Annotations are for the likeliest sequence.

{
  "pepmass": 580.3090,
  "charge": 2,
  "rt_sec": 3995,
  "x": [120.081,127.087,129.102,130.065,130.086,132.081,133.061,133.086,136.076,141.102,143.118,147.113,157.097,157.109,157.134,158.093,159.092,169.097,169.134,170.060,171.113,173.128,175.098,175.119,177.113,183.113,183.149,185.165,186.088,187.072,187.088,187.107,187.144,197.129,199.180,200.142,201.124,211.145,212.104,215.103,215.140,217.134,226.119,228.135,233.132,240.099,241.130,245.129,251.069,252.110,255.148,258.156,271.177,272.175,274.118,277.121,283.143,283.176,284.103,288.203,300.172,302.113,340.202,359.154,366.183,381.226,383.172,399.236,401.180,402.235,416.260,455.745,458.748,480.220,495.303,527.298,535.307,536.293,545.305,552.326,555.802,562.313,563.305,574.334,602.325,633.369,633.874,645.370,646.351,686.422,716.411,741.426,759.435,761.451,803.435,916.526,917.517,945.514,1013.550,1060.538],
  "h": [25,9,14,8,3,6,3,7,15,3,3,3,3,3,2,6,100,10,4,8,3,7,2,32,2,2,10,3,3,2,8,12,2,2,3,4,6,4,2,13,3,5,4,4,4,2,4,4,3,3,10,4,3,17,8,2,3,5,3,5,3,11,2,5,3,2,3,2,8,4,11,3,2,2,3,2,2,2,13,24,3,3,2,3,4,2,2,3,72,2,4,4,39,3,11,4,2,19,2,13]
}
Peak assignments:
175.12	y1 +R
288.20	y2 +L
416.26	y3 +Q
545.31	y4 +E
646.35	y5 +T
759.44	y6 +L
945.51	y7 +W
1060.54	y8 +D
215.10	b2 +VD
401.18	b3 +W
157.11	y1-H2O
158.09	y1-NH3
271.18	y2-NH3
399.24	y3-NH3
527.30	y4-H2O
741.43	y6-H2O
383.17	b3-H2O
187.11	a2
187.14	internal LT-CO
197.13	internal LT-H2O
215.14	internal LT
272.18	internal WL-CO
274.12	internal DW-CO
300.17	internal WL
302.11	internal DW
359.15	internal TEQ
159.09	Imm-W
Ranking:
1. VDWLTEQLR, 99%
Matched intensity: 54% | Source protein: RNA helicase (PTSG_07865, F2UGJ8) | Residues: 288-296 | Measured neutral mass: 1158.603 Da

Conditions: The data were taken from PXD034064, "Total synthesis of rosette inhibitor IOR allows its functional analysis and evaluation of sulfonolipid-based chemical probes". Protein digestion was performed with trypsin.